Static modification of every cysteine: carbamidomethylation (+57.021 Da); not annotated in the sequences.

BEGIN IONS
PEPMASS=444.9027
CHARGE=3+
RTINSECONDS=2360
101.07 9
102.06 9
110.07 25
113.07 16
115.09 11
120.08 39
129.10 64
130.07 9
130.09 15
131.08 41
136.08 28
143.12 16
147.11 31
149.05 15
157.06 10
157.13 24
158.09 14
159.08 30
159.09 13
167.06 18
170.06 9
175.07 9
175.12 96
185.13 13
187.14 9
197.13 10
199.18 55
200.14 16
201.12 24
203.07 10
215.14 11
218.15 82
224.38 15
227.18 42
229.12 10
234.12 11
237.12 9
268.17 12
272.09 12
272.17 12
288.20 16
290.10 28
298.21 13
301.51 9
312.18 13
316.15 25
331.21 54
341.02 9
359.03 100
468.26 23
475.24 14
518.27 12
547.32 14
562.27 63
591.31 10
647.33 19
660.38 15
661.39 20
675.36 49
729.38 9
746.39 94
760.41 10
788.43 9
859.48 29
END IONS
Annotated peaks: 175.12 -> y1, 312.18 -> y2, 475.24 -> y3, 562.27 -> y4, 675.36 -> y5, 746.39 -> y6, 859.48 -> y7, 159.08 -> b2, 158.09 -> y1-NH3, 131.08 -> a2, 272.09 -> int(SSD-H2O), 290.10 -> int(SSD), 298.21 -> int(LIA), 316.15 -> int(SDL), 110.07 -> imm(H), 136.08 -> imm(Y)
First choice: ASSDLIALSYHR
Chance of being right: 0.99
PTMs: none
Elemental formula: C58H93N17O19
Explained intensity: 37%
Bonds covered: 8 of 11
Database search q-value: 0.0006
From protein: dTDP-glucose 4,6-dehydratase (rfbB, A0ABY6I541)
Protein positions: 156-167
Neutral mass: 1331.686 Da
Residues the ladder does not order: A1-S2, S3-L5

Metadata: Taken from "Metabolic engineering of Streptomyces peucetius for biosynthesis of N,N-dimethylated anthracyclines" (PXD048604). Taxonomy: Streptomyces peucetius subsp. caesius. Digestion: trypsin. Fragmentation: HCD; instrument: Q Exactive HF.